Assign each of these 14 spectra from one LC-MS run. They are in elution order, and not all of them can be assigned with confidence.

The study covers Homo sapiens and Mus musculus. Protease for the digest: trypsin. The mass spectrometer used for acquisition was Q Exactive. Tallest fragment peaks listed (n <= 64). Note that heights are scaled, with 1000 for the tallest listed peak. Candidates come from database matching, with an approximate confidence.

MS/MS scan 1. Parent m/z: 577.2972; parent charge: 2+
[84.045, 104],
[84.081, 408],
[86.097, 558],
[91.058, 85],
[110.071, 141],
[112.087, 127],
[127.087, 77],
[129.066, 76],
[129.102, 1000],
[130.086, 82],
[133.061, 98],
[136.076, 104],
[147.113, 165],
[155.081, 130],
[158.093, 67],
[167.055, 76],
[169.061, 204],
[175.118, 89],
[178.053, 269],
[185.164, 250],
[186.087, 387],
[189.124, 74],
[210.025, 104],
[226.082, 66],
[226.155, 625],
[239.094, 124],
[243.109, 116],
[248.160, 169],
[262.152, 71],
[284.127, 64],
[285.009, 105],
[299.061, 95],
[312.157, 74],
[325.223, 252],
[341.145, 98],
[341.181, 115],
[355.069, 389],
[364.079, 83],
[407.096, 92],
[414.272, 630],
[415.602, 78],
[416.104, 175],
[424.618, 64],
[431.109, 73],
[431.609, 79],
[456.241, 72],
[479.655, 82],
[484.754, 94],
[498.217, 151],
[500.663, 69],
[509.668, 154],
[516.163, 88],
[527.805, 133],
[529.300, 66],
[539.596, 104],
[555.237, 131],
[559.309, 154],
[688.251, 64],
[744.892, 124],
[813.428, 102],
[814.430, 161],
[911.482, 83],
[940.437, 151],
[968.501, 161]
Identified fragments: E-H2O immonium = 84.045, K-NH3 immonium = 84.081, a2 = 158.093, b2-NH3 = 169.061, b2 = 186.087, y2 = 189.124, b3-NH3 = 226.082, b3 = 243.109, internal VDP = 312.157, internal PKV = 325.223, internal GPGE = 341.145, internal DPK = 341.181, y4 = 414.272, y9 2+ = 456.241, y10 2+ = 484.754, internal PGEVD = 498.217, y5 = 529.300, y8 = 814.430, y9 = 911.482, y10 = 968.501
Likeliest peptide: GQGPGEVDPKVA
Match probability: 0.99
Termini: one end was not made by the enzyme; Order taken from the database: G1-Q2, G5-V7, P9-K10, V11-A12

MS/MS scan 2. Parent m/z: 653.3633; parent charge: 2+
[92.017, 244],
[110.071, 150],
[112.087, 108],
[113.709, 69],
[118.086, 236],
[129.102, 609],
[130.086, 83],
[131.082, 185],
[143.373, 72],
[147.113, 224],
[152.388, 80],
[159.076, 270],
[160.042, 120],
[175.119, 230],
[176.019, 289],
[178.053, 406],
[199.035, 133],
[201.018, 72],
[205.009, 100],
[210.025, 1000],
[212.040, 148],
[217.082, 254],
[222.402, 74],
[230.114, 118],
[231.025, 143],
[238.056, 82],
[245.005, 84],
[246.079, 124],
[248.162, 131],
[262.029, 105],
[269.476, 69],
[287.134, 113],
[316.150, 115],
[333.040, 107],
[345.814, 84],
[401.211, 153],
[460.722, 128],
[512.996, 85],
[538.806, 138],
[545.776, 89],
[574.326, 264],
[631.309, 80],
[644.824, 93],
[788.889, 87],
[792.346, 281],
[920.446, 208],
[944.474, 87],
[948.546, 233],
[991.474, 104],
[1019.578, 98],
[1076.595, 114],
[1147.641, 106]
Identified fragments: y1-H2O = 129.102, y1-NH3 = 130.086, a2 = 131.082, y1 = 147.113, b2 = 159.076, b3 = 230.114, y2 = 248.162, b4 = 287.134, y11 2+ = 538.806, y12 2+ = 574.326, y9 = 948.546, y10 = 1019.578, y11 = 1076.595, y12 = 1147.641
Likeliest peptide: SAAGAGCSKVLLTK
Match probability: 0.90
Order taken from the database: S1-A2, G6-L12

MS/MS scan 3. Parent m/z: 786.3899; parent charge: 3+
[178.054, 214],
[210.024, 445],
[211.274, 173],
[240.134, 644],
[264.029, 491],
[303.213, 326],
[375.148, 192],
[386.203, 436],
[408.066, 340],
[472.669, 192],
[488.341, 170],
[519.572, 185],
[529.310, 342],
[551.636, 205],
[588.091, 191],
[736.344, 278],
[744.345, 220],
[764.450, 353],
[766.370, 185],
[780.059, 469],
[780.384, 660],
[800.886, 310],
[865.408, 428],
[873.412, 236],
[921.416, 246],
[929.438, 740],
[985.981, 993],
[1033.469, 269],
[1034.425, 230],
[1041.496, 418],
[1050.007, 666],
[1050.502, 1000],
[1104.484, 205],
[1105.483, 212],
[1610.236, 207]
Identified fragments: b2-H2O = 240.134, b3 = 386.203, y11 2+ = 744.345, precursor-NH3 3+ = 780.384, y12 2+ = 800.886, y13 2+ = 865.408, y14 2+ = 929.438, y15 2+ = 985.981, y16-NH3 2+ = 1041.496, y16 2+ = 1050.007, y16 2+ isotope = 1050.502
Likeliest peptide: EKQLQELQQQQEEEERQR picked at isotope +1
Match probability: 0.90
Order taken from the database: E1-K2, Q8-R18

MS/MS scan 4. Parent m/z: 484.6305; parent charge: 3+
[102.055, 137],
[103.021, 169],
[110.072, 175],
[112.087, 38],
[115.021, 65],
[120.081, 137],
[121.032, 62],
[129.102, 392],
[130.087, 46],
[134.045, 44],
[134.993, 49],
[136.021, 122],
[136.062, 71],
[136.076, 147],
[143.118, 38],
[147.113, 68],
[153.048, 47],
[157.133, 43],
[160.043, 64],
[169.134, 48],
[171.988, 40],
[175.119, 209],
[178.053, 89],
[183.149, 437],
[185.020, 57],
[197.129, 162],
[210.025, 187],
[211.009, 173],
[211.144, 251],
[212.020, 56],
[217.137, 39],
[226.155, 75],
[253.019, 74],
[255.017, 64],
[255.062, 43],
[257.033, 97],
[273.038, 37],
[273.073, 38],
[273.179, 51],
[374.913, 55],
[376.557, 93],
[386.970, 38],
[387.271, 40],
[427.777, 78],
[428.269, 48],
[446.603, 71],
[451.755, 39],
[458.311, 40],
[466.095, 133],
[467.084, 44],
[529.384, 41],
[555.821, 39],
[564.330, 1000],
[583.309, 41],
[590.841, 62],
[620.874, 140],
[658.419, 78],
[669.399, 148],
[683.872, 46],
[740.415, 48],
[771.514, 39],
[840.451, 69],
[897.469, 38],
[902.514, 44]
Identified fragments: E immonium = 102.055, R-NH3 immonium = 112.087, y1 = 175.119, a2 = 183.149, b2 = 211.144, y4 2+ = 273.179, y9 3+ = 376.557, y11 3+ = 446.603, y7 2+ = 451.755, y9-NH3 2+ = 555.821, y9 2+ = 564.330, internal PKLED = 583.309, y10 2+ = 620.874, y11 2+ = 669.399
Likeliest peptide: LPIPKLEDTIRR picked at isotope +1
Match probability: 0.99
Order taken from the database: P4-K5, L6-D8, T9-R11

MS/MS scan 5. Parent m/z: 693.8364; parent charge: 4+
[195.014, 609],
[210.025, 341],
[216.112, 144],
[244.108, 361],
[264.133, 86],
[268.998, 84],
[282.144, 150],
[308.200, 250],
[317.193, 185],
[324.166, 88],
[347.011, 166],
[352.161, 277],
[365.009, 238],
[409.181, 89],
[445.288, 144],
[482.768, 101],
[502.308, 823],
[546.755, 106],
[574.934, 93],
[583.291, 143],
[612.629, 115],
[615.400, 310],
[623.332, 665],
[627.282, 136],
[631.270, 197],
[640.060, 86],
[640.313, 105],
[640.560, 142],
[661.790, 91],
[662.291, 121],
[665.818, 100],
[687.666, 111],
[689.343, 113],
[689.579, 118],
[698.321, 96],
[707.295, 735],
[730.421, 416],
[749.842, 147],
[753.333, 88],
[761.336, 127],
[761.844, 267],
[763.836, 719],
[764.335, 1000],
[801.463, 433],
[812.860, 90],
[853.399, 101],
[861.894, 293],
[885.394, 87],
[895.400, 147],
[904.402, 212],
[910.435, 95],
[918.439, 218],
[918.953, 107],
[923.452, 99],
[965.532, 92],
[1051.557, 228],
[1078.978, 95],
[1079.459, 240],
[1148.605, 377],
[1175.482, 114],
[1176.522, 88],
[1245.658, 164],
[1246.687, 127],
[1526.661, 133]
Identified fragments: no assignments
Likeliest peptide: no peptide assigned

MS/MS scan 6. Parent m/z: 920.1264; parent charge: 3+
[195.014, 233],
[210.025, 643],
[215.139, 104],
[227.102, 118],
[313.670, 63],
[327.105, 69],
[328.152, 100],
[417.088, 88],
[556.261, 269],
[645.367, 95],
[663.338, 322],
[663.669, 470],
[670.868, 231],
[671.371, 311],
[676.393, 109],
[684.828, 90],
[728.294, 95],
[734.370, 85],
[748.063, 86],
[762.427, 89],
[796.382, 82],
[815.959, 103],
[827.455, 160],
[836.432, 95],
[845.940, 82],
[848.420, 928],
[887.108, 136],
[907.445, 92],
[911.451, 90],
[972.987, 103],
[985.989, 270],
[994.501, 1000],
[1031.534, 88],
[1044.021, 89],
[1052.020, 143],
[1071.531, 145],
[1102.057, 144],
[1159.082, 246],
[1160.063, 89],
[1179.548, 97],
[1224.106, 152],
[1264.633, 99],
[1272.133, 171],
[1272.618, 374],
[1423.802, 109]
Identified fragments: b2 = 215.139, internal PET = 328.152, internal PETLD = 556.261, y14 2+ = 845.940, y22 3+ = 848.420, y17-NH3 2+ = 985.989, y17 2+ = 994.501, y18 2+ = 1052.020, y20 2+ = 1159.082, y22 2+ = 1272.133
Likeliest peptide: TLPETLDPAEYNISPETRRAQAER picked at isotope +1
Match probability: 0.60

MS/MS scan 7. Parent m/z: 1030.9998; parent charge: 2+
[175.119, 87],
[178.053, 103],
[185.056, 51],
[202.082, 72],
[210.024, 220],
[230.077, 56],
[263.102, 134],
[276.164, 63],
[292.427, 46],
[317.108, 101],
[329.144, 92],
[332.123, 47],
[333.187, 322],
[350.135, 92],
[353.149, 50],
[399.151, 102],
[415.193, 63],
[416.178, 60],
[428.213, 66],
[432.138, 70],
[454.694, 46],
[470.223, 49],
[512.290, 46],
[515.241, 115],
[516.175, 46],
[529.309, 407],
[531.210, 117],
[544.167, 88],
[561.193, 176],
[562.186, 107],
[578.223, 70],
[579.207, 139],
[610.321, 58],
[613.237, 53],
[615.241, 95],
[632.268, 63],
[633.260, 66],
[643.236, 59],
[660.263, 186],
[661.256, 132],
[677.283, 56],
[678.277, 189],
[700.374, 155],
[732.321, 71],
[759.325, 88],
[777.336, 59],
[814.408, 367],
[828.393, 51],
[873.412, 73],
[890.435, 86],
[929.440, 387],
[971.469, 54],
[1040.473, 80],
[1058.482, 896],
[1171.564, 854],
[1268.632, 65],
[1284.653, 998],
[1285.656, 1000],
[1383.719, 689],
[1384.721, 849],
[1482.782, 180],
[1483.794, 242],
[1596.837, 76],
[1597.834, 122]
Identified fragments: y1 = 175.119, internal N(deam)N-CO = 202.082, internal N(deam)N = 230.077, b2 = 263.102, y2 = 276.164, internal SN(deam)N = 317.108, internal N(deam)NV = 329.144, b3-H2O = 332.123, y3 = 333.187, b3 = 350.135, internal SN(deam)NV = 416.178, internal N(deam)NVV = 428.213, internal DSN(deam)N = 432.138, y5-NH3 = 512.290, y5 = 529.309, b5-H2O = 561.193, b5-NH3 = 562.186, b5 = 579.207, b6-H2O = 660.263, b6-NH3 = 661.256, b6 = 678.277, y7 = 700.374, b7-H2O = 759.325, b7 = 777.336, y8 = 814.408, b8 = 890.435, y9 = 929.440, y10-H2O = 1040.473, y10 = 1058.482, y11 = 1171.564, y12 = 1284.653, y12 isotope = 1285.656, y13 = 1383.719, y13 isotope = 1384.721, y14 = 1482.782, y14 isotope = 1483.794, y15 = 1596.837, y15 isotope = 1597.834
Likeliest peptide: FDSN(deam)NVVLIEDNGNPVGTR
Match probability: 0.55
Alternatives: FDSNN(deam)VVLIEDNGNPVGTR, 0.40
These differ only in where the modification sits.

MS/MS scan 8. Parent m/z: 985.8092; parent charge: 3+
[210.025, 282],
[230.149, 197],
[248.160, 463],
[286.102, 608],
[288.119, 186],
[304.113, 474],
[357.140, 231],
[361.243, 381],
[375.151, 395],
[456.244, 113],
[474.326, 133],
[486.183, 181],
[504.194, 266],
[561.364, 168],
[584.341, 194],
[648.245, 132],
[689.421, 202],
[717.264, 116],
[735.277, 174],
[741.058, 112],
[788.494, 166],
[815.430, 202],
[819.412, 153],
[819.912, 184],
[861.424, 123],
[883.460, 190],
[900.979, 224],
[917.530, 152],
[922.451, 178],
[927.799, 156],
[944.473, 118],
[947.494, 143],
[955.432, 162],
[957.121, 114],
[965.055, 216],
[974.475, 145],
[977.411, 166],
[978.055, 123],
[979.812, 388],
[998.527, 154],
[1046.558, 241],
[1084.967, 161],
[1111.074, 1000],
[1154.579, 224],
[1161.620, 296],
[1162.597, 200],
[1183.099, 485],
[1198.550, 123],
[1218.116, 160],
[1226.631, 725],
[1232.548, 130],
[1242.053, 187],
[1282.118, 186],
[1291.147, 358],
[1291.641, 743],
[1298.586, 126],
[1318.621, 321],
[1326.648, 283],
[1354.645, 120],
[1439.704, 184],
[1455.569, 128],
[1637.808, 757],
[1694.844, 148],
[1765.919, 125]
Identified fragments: y2-H2O = 230.149, y2 = 248.160, b3 = 288.119, y3 = 361.243, y4 = 474.326, y5 = 561.364, y6 = 689.421, y7 = 788.494, y14 2+ = 819.412, y14 2+ isotope = 819.912, y15 2+ = 883.460, y8 = 917.530, y16 2+ = 947.494, b18 2+ = 955.432, precursor-H2O 3+ = 979.812, y9 = 1046.558, y10 = 1161.620, y20 2+ = 1162.597, b23-H2O 2+ = 1232.548, b13 = 1318.621, b25 2+ = 1354.645, y12 = 1439.704, y14 = 1637.808, y15 = 1765.919
Likeliest peptide: SEAAESGSP(ox)ETKKPTFMDEEVQSILTK
Match probability: 0.99
Termini: one end was not made by the enzyme; Order taken from the database: S1-A3, A4-G7, S8-T11, P14-T15, F16-M17, T26-K27

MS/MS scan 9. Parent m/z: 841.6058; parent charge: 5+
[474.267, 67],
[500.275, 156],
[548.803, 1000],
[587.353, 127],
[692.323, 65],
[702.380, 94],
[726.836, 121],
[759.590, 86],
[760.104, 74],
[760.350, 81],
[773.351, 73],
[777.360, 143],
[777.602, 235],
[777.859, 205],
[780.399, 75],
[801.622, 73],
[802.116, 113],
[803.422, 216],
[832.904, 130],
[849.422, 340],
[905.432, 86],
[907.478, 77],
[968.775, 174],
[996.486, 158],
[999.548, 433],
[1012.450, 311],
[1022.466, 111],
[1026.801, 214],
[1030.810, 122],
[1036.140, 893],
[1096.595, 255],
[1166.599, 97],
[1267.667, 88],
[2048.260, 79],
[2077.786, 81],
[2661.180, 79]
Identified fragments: y4 = 474.267, y9 2+ = 500.275, y10 2+ = 548.803, y5 = 587.353, y6 = 702.380, y7 = 803.422, b26 3+ = 968.775, y9 = 999.548, b27 3+ = 1012.450, b28 3+ = 1036.140, y10 = 1096.595
Likeliest peptide: TSGTRATSLGRPEEEEDELAHRC(cam)SSFMAPPVTDLGELR picked at isotope +2
Match probability: 0.60

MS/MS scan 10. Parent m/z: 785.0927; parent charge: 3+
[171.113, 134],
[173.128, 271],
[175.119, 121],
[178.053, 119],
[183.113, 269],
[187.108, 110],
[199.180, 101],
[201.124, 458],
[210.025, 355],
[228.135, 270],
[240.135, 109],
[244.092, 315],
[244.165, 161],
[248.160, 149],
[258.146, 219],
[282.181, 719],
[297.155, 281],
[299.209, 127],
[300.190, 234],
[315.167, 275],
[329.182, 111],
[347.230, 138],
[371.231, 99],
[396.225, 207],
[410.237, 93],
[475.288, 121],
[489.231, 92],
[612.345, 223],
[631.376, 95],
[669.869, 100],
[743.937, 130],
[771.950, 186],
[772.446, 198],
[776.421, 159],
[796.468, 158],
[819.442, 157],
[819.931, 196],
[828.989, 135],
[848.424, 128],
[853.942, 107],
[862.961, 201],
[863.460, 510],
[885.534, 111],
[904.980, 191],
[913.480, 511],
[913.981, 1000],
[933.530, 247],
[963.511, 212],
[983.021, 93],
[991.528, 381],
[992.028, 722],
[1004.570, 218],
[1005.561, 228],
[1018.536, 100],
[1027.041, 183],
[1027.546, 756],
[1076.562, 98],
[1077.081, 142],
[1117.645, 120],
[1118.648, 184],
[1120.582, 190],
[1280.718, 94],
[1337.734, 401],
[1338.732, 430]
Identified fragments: internal VA = 171.113, a2 = 173.128, b2-H2O = 183.113, internal SV = 187.108, b2 = 201.124, internal QV = 228.135, internal SVA-H2O = 240.135, y2 = 248.160, internal SVA = 258.146, b3-H2O = 282.181, b3 = 300.190, internal SVAG = 315.167, internal QVT = 329.182, y3 = 347.230, b4 = 371.231, b5-H2O = 410.237, y4 = 475.288, y5 = 612.345, y14 2+ = 776.421, y7 = 796.468, y15 2+ = 819.931, b18-NH3 2+ = 862.961, y16 2+ = 863.460, y17-H2O 2+ = 904.980, y17 2+ = 913.981, y8 = 933.530, y18 2+ = 963.511, y19-H2O 2+ = 983.021, y19 2+ = 992.028, y9 = 1004.570, y20-H2O 2+ = 1018.536, y20 2+ = 1027.546, y21 2+ = 1077.081, y10 = 1117.645, y22 2+ = 1120.582, y11 = 1280.718, y12 = 1337.734, y12 isotope = 1338.732
Likeliest peptide: ISVAGVTSSN(deam)VGYLAHAIHQVTK
Match probability: 0.85
Order taken from the database: N10-V11, A17-I18, T22-K23

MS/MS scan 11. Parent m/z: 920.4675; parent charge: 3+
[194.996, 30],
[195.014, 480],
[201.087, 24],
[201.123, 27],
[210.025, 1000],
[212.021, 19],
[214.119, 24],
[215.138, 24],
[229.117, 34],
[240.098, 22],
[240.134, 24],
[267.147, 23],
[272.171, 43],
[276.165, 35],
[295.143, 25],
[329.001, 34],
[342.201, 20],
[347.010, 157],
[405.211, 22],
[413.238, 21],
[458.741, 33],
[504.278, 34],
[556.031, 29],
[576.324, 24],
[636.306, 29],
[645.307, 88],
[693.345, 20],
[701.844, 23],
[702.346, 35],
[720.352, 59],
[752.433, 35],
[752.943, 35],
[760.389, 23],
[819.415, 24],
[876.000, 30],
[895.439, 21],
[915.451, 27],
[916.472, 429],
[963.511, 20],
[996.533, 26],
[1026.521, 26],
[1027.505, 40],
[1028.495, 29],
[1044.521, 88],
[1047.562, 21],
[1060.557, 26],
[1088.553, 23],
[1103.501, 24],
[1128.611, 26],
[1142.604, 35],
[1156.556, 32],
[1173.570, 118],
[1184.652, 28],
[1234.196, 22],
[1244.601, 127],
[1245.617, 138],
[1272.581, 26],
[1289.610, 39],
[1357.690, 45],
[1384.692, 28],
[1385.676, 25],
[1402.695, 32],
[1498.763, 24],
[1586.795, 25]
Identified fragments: b2-NH3 = 240.134, y2 = 276.165, internal IDL = 342.201, y3 = 405.211, internal AIDL = 413.238, y8 2+ = 458.741, y4 = 504.278, b11-H2O 2+ = 636.306, b11 2+ = 645.307, b12-NH3 2+ = 693.345, b12 2+ = 701.844, y6-H2O = 702.346, y6 = 720.352, y7 = 819.415, y8 = 916.472, y9-H2O = 1026.521, y9-NH3 = 1027.505, y9 = 1044.521, b10-H2O = 1156.556, y10 = 1173.570, y11 = 1244.601, b11-NH3 = 1272.581, b11 = 1289.610, y12 = 1357.690, b12-H2O = 1384.692, b12-NH3 = 1385.676, b12 = 1402.695, b13-NH3 = 1498.763, b14 = 1586.795
Likeliest peptide: QKEVN(deam)ENFAIDLIAEQPVSEVETR
Match probability: 0.40
Alternatives: QKEVNEN(deam)FAIDLIAEQPVSEVETR, 0.40
These differ only in where the modification sits.

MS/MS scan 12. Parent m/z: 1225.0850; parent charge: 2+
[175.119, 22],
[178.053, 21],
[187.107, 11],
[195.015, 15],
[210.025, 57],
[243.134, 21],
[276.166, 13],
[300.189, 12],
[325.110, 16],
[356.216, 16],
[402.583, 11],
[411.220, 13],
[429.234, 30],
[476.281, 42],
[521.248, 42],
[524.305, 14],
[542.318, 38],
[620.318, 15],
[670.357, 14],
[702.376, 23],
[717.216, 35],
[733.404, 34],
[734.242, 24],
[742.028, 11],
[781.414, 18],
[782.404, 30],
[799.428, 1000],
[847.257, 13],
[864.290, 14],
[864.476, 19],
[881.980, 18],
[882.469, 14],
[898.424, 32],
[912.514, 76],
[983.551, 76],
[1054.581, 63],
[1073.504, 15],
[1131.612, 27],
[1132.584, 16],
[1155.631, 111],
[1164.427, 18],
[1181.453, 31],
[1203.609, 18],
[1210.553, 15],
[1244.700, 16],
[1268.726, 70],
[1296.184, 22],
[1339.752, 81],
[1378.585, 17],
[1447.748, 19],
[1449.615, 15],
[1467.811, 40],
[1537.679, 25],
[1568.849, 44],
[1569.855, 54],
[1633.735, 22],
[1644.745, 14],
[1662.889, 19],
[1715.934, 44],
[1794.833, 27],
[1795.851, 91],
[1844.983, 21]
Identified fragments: y1 = 175.119, y2 = 276.166, y4 = 476.281, y6 = 702.376, b7-NH3 = 717.216, b7 = 734.242, y7-H2O = 781.414, y7-NH3 = 782.404, y7 = 799.428, b8-NH3 = 864.290, y8 = 912.514, y9 = 983.551, y10 = 1054.581, y11 = 1155.631, b11-NH3 = 1164.427, b11 = 1181.453, y12 = 1268.726, y13 = 1339.752, y14 = 1467.811, y15 = 1568.849, y15 isotope = 1569.855, b16-NH3 = 1633.735, y16 = 1715.934, y17 = 1844.983
Likeliest peptide: ANCSDNEFTQALTAAIPPESLTR
Match probability: 0.99
Order taken from the database: A1-N6, P18-E19, S20-L21

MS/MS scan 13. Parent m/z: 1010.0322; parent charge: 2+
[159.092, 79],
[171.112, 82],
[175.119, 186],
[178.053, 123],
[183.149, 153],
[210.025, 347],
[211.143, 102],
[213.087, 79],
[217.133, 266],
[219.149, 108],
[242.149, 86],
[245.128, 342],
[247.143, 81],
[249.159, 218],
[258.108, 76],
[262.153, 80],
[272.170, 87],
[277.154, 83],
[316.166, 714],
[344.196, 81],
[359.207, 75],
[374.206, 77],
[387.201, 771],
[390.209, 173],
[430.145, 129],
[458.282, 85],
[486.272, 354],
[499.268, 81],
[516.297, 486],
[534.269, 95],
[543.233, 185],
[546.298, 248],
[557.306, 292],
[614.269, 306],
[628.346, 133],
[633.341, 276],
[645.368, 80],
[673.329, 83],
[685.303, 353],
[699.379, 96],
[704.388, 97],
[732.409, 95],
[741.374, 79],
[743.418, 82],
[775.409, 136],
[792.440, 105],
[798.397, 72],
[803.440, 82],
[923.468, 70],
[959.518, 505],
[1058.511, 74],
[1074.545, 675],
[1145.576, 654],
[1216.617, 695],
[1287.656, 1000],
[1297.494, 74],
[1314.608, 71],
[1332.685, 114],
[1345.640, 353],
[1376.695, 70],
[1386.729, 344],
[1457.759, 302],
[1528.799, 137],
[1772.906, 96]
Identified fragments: W immonium = 159.092, y1 = 175.119, a2 = 217.133, b2 = 245.128, y2 = 272.170, b3 = 316.166, a4 = 359.207, b4 = 387.201
Likeliest peptide: MLAAR(cit)PPHWGPHRAPAPR
Match probability: 0.30

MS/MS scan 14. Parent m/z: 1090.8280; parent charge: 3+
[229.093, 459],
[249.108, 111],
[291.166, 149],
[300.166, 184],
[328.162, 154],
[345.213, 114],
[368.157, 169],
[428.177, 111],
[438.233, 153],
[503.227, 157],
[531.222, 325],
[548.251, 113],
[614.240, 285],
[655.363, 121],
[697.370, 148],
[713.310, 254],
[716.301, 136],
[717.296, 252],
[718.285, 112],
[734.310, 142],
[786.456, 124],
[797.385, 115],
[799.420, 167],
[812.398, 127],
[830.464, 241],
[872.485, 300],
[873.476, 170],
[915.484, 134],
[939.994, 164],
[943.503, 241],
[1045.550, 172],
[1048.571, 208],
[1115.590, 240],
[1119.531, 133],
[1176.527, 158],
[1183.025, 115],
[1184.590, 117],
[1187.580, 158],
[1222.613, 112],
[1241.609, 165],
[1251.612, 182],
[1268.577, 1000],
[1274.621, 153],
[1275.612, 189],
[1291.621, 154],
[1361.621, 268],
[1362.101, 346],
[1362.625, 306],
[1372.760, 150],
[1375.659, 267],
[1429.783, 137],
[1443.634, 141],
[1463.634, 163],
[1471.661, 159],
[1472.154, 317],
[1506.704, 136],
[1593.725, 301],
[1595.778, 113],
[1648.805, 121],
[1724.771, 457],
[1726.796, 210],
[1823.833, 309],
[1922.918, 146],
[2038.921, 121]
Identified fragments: b3 = 229.093, y3 = 291.166, a4 = 300.166, b4 = 328.162, b5-NH3 = 368.157, internal PSDQ = 428.177, y4 = 438.233, b6-NH3 = 531.222, b6 = 548.251, internal PSDQAD = 614.240, y6 = 697.370, b8-H2O = 716.301, b8-NH3 = 717.296, b8 = 734.310, y8 = 943.503, y21 2+ = 1176.527, y23 2+ = 1268.577, y11 = 1274.621, y25 2+ = 1361.621, y12 = 1375.659, y27 2+ = 1471.661, y27 2+ isotope = 1472.154, y13 = 1506.704, y14 = 1593.725, y15 = 1724.771, y16 = 1823.833, y17 = 1922.918
Likeliest peptide: GGNVGYGEPSDQADVVMSMTTDDFVKMFSGK picked at isotope +1
Match probability: 0.90
Order taken from the database: G1-N3, G5-Y6, G7-E8, P9-S10, D11-D14, T21-D23, F24-V25, K26-M27, S29-K31